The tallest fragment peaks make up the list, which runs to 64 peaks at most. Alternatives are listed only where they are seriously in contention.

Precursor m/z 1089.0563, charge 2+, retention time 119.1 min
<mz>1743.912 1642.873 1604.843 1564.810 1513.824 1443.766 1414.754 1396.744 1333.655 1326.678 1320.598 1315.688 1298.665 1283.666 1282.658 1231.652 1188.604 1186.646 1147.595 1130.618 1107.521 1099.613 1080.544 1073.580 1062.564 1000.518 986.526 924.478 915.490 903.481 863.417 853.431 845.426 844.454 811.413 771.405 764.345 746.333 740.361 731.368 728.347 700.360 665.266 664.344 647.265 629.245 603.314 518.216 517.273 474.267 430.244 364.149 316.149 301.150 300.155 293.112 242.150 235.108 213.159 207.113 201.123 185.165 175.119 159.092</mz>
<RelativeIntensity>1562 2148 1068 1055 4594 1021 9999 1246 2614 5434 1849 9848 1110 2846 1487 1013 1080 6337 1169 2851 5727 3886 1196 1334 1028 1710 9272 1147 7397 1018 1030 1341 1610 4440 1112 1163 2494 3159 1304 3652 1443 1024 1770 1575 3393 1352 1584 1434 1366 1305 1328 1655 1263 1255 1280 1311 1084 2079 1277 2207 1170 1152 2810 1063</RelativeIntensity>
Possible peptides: {"SFEATQVVESLAALQEAVER": "99%"}
Elemental formula: C94H153N25O34
Monoisotopic mass: 2176.1012 Da
Precursor mass error: -1.4 ppm
Matched intensity: 59%
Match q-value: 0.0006
Protein match: Flavoprotein (EHO51_11415, A0A3G8M7X4)
Protein positions: 157-176
Precursor neutral mass: 2176.098 Da
Residues whose order the peaks leave open: S1-F2, A4-Q6, A17-E19
Ion assignments: {"y1 +R": 175.119, "y4 +AVE": 474.267, "y5 +E": 603.314, "y6 +Q": 731.368, "y7 +L": 844.454, "y8 +A": 915.490, "y9 +A": 986.526, "y10 +L": 1099.613, "y11 +S": 1186.646, "y12 +E": 1315.688, "y13 +V": 1414.754, "y14 +V": 1513.824, "b2 +SF": 235.108, "b3 +E": 364.149, "b13": 1333.655, "y12-NH3": 1298.665, "y13-H2O": 1396.744, "b6-NH3": 647.265, "b7-NH3": 746.333, "a2": 207.113, "p-NH3^2": 1080.544, "int. SL": 201.123, "int. LQ": 242.150, "int. EAV": 300.155, "int. ATQ": 301.150, "int. VES": 316.149}

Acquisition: Sample from Methylocystis hydrogenophila. The protease used was trypsin. Acquisition instrument: Q Exactive.